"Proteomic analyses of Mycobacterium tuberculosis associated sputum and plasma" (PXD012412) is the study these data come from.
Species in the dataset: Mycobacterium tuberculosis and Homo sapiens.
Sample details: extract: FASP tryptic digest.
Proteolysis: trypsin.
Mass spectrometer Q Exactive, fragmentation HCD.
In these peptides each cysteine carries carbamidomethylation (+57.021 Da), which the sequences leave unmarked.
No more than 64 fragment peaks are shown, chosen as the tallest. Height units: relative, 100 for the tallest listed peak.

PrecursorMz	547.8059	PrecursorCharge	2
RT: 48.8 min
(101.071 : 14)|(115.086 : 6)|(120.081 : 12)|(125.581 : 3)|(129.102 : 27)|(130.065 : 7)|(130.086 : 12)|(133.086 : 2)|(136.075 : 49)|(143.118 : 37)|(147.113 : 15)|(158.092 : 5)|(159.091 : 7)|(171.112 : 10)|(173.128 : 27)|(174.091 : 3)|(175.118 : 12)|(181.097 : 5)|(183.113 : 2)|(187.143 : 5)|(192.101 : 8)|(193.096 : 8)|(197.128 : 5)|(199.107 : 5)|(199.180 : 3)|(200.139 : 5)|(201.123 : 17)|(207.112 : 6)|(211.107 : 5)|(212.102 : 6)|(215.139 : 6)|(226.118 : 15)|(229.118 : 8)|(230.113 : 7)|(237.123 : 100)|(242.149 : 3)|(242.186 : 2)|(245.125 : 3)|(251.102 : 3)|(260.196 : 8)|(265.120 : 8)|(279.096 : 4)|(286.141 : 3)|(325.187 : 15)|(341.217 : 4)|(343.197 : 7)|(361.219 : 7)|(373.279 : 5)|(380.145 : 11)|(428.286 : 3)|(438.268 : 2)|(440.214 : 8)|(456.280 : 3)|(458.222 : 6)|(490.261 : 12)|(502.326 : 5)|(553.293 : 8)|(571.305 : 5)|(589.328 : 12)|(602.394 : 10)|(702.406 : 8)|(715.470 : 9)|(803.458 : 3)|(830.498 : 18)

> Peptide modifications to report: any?
No.

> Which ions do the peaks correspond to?
y1 +K at 147.113 | y2 +L at 260.196 | y3 +L at 373.279 | y7 at 715.470 | y8 +D at 830.498 | b2 +TY at 265.120 | b3 +D at 380.145 | y1-H2O at 129.102 | y1-NH3 at 130.086 | y2-H2O at 242.186 | a2 at 237.123 | GAT-H2O internal at 212.102 | GAT internal at 230.113 | LGA internal at 242.149 | DLG internal at 286.141 | LGAT internal at 343.197 | immonium Y at 136.075

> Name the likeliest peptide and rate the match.
TYDLGATLLK
Posterior probability: 99%

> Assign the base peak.
The annotation at m/z 237.123 is a2, which stands for the first 2 residues (TY), charge 1+, minus CO.

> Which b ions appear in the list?
b2 and b3.

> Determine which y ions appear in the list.
y1, y2, y3, y7 and y8.

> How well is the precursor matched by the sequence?
From the calculated m/z, 547.8082, an error of -4.3 ppm follows.